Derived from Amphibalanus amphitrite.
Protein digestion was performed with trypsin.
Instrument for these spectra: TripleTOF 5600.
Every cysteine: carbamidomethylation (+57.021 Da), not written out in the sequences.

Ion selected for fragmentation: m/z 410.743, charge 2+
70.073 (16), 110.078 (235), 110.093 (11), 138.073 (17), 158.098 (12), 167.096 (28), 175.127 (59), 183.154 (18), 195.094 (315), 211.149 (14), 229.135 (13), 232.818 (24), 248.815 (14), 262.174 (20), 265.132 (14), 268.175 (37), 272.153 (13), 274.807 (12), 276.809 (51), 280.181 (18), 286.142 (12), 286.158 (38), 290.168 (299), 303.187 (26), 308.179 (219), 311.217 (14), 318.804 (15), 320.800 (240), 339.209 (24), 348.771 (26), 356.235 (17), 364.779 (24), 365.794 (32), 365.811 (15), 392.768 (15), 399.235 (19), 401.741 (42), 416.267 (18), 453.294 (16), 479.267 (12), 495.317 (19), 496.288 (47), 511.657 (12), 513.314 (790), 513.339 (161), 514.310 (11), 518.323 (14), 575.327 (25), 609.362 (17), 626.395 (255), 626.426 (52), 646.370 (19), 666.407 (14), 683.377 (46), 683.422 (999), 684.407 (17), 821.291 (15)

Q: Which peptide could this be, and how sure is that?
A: HGLPLGAR (99%)

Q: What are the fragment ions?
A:
- y1, 175.127
- y3, 303.187
- y4, 416.267
- y5, 513.314
- y6, 626.395
- y7, 683.422
- b2, 195.094
- b3, 308.179
- b5, 518.323
- b6, 575.327
- b7, 646.370
- y1-17, 158.098
- y2-17, 229.135
- y3-17, 286.158
- y4-17, 399.235
- y5-17, 496.288
- y6-17, 609.362
- y7-17, 666.407
- b3-18, 290.168
- a2, 167.096
- a3, 280.181
- precursor-18^2, 401.741
- int(LP-28), 183.154
- int(LP), 211.149
- int(PLGA), 339.209
- y5 13C, 514.310

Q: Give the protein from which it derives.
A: Uncharacterized protein (FJT64_002501, A0A6A4WU25), residues 964 to 971 (shared; other genes: 1).